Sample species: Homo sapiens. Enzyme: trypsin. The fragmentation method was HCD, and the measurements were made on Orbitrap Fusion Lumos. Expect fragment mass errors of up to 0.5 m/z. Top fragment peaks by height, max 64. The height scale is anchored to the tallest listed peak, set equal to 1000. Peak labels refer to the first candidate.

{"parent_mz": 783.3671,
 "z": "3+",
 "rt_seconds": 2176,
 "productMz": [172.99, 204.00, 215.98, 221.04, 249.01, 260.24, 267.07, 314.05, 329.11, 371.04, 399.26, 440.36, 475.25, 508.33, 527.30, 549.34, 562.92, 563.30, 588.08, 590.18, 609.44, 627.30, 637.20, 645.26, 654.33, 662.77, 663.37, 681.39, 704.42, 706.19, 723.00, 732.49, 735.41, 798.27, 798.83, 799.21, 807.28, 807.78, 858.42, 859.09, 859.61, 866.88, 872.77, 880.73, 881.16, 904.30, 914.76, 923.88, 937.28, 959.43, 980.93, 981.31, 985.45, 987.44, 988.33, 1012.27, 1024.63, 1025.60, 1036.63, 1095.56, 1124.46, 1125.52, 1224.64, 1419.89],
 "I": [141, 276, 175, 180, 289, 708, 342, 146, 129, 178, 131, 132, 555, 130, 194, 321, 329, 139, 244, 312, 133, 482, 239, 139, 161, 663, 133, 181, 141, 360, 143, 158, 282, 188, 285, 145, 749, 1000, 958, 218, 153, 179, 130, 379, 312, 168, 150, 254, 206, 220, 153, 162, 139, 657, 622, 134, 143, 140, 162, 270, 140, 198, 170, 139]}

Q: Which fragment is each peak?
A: 260.24 [y2], 475.25 [y4], 562.92 [b9++], 627.30 [b10++], 662.77 [b11++], 681.39 [y12++], 706.19 [b12++], 735.41 [y6], 798.27 [b14-H2O++], 807.78 [b14++], 858.42 [b7], 880.73 [b15++], 959.43 [a8], 981.31 [b17++], 987.44 [b8], 1024.63 [y9], 1095.56 [y10], 1124.46 [b9], 1224.64 [y11]

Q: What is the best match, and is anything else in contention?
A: GRNQTWDEHEASSDFISQLK 99%

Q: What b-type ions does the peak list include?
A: b7, b8, b9, b10, b11, b12, b14, b15 and b17.

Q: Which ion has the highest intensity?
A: Ion b14++ is the peak at m/z 807.78: the first 14 residues (GRNQTWDEHEASSD), charge 2+.

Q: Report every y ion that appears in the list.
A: y2, y4, y6, y9, y10, y11 and y12.